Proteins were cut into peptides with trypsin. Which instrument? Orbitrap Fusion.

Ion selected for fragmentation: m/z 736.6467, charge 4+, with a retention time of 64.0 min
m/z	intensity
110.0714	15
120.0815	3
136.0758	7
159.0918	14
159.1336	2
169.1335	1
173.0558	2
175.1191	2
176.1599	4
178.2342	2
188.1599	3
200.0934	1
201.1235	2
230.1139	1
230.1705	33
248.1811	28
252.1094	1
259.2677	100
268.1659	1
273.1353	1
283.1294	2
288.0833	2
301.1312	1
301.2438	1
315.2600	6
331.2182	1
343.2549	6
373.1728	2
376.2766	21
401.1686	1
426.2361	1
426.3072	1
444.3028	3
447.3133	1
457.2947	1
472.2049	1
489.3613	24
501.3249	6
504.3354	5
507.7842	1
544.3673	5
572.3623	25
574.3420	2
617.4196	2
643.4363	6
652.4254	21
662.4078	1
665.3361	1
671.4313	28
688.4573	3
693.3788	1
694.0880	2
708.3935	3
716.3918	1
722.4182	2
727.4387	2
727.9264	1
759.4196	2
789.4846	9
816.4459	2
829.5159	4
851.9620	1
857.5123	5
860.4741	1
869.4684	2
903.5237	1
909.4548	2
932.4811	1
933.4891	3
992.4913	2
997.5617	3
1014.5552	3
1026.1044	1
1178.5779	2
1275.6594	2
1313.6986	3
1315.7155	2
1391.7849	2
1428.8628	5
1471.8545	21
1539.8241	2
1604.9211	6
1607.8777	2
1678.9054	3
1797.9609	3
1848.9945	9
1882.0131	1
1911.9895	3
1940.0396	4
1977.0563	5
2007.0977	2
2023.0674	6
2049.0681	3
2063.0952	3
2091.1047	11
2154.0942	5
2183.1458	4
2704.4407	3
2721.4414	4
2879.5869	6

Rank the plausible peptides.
{"[TMT6plex]-ITGAVWM[Oxidation]GYDK[TMT6plex]TDQNHYLK[TMT6plex]": "99%"}

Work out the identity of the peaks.
immonium H at 110.0714, immonium Y at 136.0758, immonium W at 159.0918, internal TGA at 230.1139, cleaved tag at 230.1705, a1 at 315.2600, b1 at 343.2549, y1 at 376.2766, b2 at 444.3028, y2 at 489.3613, b3 at 501.3249, y6-NH3++ at 507.7842, a4 at 544.3673, b4 at 572.3623, internal DK[TMT6plex]T at 574.3420, a5 at 643.4363, y3 at 652.4254, b5 at 671.4313, internal GYDK[TMT6plex] at 693.3788, y4 at 789.4846, a6 at 829.5159, y10-NH3++ at 851.9620, b6 at 857.5123, y10++ at 860.4741, y5 at 903.5237, y11-NH3++ at 933.4891, y6-NH3 at 1014.5552, b18-H2O++ at 1275.6594, y9 at 1604.9211, b11-H2O at 1678.9054, b12 at 1797.9609, b13-CH4SO at 1848.9945, y12 at 1940.0396, b14-CH4SO at 1977.0563, y13-CH4SO at 2023.0674, b15-CH4SO at 2091.1047

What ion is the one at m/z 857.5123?
m/z 857.5123, ion b6, the first 6 residues (ITGAVW), charge 1+.